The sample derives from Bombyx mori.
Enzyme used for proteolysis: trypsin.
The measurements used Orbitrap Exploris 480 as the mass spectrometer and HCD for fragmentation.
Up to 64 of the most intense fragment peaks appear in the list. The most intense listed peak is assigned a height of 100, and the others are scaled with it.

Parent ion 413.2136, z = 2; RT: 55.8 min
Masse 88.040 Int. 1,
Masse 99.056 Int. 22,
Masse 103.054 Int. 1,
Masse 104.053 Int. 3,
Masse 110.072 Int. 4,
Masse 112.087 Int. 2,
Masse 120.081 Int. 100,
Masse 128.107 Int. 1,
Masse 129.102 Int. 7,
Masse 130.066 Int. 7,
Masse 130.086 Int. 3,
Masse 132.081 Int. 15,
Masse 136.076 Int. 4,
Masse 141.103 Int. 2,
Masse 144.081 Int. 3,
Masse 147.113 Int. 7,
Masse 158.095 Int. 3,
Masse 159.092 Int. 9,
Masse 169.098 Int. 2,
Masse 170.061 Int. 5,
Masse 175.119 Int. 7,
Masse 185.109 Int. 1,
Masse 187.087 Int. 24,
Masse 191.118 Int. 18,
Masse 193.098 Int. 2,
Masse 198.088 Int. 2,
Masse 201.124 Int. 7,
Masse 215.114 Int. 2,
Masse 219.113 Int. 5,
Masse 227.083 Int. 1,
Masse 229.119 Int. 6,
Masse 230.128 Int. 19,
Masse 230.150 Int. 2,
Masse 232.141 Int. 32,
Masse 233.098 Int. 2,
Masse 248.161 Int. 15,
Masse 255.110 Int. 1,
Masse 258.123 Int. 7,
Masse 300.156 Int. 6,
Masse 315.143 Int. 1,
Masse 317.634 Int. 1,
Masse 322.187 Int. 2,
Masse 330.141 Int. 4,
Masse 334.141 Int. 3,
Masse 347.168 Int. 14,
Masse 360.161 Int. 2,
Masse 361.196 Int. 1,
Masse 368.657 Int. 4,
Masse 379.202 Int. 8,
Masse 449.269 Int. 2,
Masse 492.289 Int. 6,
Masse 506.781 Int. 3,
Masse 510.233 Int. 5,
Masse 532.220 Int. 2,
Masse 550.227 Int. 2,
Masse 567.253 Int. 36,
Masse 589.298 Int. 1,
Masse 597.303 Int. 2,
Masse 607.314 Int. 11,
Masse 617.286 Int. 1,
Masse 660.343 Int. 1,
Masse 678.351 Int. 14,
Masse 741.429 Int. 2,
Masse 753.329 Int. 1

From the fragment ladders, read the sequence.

The precursor appears at m/z 413.2136 with charge 2+; its neutral mass is 824.413 Da.

y ions read from the C-terminal end; the starting point is water plus a proton (19.018):
y1 147.113: +128.095 = K
y2 248.161: +101.048 = T
y3 379.202: +131.041 = M
y4 492.289: +113.087 = L/I
y5 607.314: +115.025 = D
y6 678.351: +71.037 = A
Last y ion to MH+: 147.07 = F

Starting from a proton (1.007), the b series reads from the N-terminus:
b2 219.113: +218.106 = a gap, perhaps A + F
b3 334.141: +115.028 = D

The peptide comes out as FADLMTK, calculated mass 824.410 Da. These steps cannot tell L from I.

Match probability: 99%
Matched peaks: 120.08 = immonium F | 191.12 = a2 | 248.16 = y2 | 678.35 = y6 | 607.31 = y5 | 379.20 = y3 | 201.12 = int DL-CO | 129.10 = y1-H2O | 147.11 = y1 | 300.16 = int ADL | 492.29 = y4 | 229.12 = int DL | 219.11 = b2 | 130.09 = y1-NH3 | 104.05 = immonium M | 334.14 = b3 | 233.10 = int MT | 360.16 = int DLM | 230.15 = y2-H2O | 88.04 = immonium D | 660.34 = y6-H2O | 589.30 = y5-H2O